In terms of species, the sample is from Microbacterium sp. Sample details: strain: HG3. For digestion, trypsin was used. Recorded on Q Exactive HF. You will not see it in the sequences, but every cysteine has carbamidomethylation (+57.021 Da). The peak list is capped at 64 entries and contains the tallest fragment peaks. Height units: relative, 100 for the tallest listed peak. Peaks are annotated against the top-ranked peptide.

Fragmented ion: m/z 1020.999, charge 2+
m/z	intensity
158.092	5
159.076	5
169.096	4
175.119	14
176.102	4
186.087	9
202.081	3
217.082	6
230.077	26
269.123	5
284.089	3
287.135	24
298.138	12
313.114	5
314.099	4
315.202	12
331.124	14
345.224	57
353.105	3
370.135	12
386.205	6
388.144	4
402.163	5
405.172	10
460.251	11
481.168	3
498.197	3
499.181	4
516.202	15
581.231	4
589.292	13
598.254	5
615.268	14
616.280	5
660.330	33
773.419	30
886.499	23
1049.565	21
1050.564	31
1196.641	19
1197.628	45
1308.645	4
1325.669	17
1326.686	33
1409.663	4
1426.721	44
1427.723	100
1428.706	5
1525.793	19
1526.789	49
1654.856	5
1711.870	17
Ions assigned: y1-NH3 (158.092); int(TG) (159.076); y1 (175.119); int(GQ) (186.087); a2 (202.081); int(DT) (217.082); b2 (230.077); int(TGQ-H2O) (269.123); int(TGQ) (287.135); b3-H2O (313.114); b3-NH3 (314.099); b3 (331.124); y3 (345.224); b4-H2O (370.135); int(TGQV) (386.205); b4 (388.144); int(DTGQ) (402.163); y4 (460.251); b5-H2O (498.197); b5-NH3 (499.181); b5 (516.202); y5 (589.292); b6-NH3 (598.254); b6 (615.268); y6 (660.330); y7 (773.419); y8 (886.499); y9 (1049.565); y10 (1196.641); y11-NH3 (1308.645); y11 (1325.669); y12 (1426.721); y13 (1525.793)
Peptide candidates: {"NDTGQVTEFYLLAEDGLR": "99%"}
PTMs: none | Elemental formula: C89H137N23O32 | Calculated monoisotopic mass: 2039.9800 Da | Explained intensity: 58% | Bond coverage: 15 of 17 | Neutral mass: 2039.983 Da